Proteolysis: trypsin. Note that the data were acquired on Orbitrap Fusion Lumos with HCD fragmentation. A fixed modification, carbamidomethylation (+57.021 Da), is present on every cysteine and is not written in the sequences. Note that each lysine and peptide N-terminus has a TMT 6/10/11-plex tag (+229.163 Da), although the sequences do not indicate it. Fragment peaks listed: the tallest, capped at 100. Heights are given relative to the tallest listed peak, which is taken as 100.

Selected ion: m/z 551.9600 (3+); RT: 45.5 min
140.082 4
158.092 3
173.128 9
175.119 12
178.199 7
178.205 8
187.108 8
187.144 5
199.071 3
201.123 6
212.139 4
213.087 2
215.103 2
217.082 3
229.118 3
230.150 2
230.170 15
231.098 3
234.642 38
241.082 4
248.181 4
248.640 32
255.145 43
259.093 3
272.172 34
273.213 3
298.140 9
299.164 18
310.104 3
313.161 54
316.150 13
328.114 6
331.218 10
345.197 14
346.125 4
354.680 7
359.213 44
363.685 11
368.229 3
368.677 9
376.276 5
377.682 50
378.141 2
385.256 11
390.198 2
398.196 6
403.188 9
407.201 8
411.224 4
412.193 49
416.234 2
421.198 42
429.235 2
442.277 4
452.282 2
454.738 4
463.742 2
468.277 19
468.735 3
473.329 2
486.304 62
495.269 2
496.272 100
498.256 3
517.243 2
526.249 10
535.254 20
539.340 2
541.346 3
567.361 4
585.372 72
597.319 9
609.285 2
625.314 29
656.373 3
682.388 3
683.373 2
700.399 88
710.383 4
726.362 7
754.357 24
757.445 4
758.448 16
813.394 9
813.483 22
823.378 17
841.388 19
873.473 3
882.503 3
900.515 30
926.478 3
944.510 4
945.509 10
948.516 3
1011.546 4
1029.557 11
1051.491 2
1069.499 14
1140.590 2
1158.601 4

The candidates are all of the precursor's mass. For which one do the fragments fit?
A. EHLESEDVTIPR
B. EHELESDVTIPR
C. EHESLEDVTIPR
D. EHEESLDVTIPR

Selected: D, EHEESLDVTIPR.

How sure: almost certain
Peak assignments: {"158.09": "y1-17", "173.13": "internal SL-28", "175.12": "y1", "187.11": "internal DV-28", "199.07": "internal ES-18", "201.12": "internal SL", "215.10": "internal DV", "217.08": "internal ES", "229.12": "internal LD", "230.17": "tag ion", "231.10": "internal EE-28", "241.08": "internal EE-18", "248.64": "b2^2", "255.15": "y2-17", "259.09": "internal EE", "272.17": "y2", "298.14": "internal SLD-18", "313.16": "b3^2", "316.15": "internal SLD", "328.11": "internal EES-18", "331.22": "a1", "346.13": "internal EES", "359.21": "b1", "368.23": "y3-17", "368.68": "b4-18^2", "377.68": "b4^2", "385.26": "y3", "412.19": "b5-18^2", "421.20": "b5^2", "429.24": "internal LDVT", "468.28": "a2", "468.74": "b6-18^2", "486.30": "y4", "496.27": "b2", "526.25": "b7-18^2", "535.25": "b7^2", "567.36": "y5-18", "585.37": "y5", "597.32": "a3", "625.31": "b3", "682.39": "y6-18", "683.37": "y6-17", "700.40": "y6", "726.36": "a4", "754.36": "b4", "813.39": "a5", "813.48": "y7", "823.38": "b5-18", "841.39": "b5", "882.50": "y8-18", "900.52": "y8", "1011.55": "y9-18", "1029.56": "y9", "1051.49": "b7-18", "1069.50": "b7", "1140.59": "y10-18", "1158.60": "y10"}